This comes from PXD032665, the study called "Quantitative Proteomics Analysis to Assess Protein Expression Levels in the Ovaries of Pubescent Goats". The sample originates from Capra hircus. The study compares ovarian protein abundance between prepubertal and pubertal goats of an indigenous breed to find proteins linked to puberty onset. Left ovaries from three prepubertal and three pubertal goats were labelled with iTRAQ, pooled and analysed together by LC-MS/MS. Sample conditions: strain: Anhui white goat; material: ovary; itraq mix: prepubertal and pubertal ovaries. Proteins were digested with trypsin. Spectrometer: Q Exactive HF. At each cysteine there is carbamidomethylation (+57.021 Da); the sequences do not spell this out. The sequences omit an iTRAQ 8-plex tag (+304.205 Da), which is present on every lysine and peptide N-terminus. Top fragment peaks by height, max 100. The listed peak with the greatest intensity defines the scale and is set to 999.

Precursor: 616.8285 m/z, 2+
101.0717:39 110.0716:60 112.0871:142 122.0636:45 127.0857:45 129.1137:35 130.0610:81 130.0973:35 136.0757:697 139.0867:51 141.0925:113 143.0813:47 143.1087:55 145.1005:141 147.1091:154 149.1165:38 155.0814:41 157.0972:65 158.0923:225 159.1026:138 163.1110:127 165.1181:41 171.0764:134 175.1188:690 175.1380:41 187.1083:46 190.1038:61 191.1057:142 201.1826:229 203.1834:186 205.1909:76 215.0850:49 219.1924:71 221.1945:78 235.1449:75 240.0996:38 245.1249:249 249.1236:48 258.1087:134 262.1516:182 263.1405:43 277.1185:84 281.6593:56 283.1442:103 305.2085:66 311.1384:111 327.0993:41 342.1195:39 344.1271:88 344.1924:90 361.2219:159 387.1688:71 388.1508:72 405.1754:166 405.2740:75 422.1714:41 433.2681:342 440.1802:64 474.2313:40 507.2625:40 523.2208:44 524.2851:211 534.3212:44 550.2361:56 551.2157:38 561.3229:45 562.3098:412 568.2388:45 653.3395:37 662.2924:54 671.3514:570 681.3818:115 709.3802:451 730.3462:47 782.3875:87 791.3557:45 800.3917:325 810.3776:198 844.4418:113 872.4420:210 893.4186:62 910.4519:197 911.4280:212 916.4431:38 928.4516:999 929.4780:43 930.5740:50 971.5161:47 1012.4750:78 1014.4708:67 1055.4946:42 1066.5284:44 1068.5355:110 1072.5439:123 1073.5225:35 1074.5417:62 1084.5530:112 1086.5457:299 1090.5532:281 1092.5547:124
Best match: QEFYVSR
How sure: 99%
Modified residues: only the fixed ones
Molecular formula: C49[13C]7H85N14[15N]O16
Mass error: -6.4 ppm
Intensity explained: 47%
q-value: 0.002
Order not fixed by the main ion series: none
Matched peaks:
101.0717 → Q immonium
112.0871 → R-NH3 immonium
129.1137 → R immonium
136.0757 → Y immonium
158.0923 → y1-NH3
175.1188 → y1
187.1083 → internal VS
235.1449 → internal YV-CO
245.1249 → y2-NH3
249.1236 → internal EF-CO
262.1516 → y2
263.1405 → internal YV
277.1185 → internal EF
283.1442 → internal FY-CO
311.1384 → internal FY
344.1924 → y3-NH3
361.2219 → y3
405.2740 → a1
422.1714 → internal EFY-H2O
433.2681 → b1
440.1802 → internal EFY
507.2625 → y4-NH3
524.2851 → y4
534.3212 → a2
562.3098 → b2
653.3395 → y5-H2O
671.3514 → y5
681.3818 → a3
709.3802 → b3
782.3875 → y6-H2O
800.3917 → y6
872.4420 → b4
971.5161 → b5